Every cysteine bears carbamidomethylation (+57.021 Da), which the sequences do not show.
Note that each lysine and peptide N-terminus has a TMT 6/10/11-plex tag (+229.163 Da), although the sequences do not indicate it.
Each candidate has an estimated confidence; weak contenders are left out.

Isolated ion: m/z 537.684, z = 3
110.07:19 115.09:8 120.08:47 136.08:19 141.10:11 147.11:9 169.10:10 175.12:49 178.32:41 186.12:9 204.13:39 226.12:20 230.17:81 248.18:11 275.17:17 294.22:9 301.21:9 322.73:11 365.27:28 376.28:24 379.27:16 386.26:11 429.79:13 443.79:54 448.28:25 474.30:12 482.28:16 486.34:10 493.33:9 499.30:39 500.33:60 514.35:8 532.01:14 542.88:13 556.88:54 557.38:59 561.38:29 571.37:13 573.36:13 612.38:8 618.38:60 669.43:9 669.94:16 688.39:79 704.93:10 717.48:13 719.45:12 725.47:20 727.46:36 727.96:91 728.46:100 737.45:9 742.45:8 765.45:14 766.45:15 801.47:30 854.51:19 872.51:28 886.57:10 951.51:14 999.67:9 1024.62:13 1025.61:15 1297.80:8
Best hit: KGIELIPQVR
Confidence: confident
Protein match: 1-phosphatidylinositol 4,5-bisphosphate phosphodiesterase beta-4 (PLCB4, Q15147); Residues: 909-918; Species: Homo sapiens; Observed mass: 1610.030 Da; Order not fixed by the main ion series: P7-Q8
Labelled peaks: {"175.12": "y1", "230.17": "tag ion", "294.22": "b1^2", "322.73": "b2^2", "379.27": "b3^2", "443.79": "b4^2", "482.28": "y4-17", "499.30": "y4", "500.33": "b5^2", "532.01": "parent-17^3", "556.88": "b6^2", "557.38": "b6^2 iso1", "669.43": "b8^2", "725.47": "y6", "854.51": "y7", "886.57": "b4", "999.67": "b5", "1024.62": "y9"}

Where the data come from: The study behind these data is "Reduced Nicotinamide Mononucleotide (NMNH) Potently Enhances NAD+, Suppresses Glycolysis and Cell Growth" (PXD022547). Species of origin: Homo sapiens. Experimental condition: material: cultured cells. Proteins were digested with trypsin. Tandem mass spectra were obtained on Orbitrap Fusion Lumos by means of HCD fragmentation.